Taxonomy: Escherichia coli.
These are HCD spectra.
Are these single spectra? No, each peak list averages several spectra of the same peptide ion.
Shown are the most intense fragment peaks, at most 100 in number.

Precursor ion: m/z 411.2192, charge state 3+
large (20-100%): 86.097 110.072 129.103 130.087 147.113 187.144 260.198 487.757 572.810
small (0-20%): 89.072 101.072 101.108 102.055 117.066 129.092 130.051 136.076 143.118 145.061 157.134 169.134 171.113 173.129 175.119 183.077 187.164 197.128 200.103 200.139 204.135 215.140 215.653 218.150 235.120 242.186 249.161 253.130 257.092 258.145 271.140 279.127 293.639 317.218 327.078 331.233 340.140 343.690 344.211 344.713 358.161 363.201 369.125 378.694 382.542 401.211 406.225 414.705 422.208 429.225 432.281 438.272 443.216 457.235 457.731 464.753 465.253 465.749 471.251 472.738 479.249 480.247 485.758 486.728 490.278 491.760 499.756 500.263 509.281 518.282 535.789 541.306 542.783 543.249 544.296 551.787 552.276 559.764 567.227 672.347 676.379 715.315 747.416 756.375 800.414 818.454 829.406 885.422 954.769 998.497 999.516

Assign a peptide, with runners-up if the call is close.
SGIYRHEELK - very strong

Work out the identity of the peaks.
86.097,immonium L/I
129.103,y1-H2O
147.113,y1
130.087,y1-NH3
487.757,y7^2+
572.810,y9^2+
260.198,y2
110.072,immonium H
117.066,a2
145.061,b2
102.055,immonium E
486.728,b8^2+
544.296,y8^2+
136.076,immonium Y
422.208,b7^2+
457.235,int(YRH)
363.201,y8^3+
242.186,y2-H2O
101.108,immonium K
479.249,y7-NH3^2+
518.282,y4
406.225,y6^2+
535.789,y8-NH3^2+
490.278,int(GIYR)
258.145,b3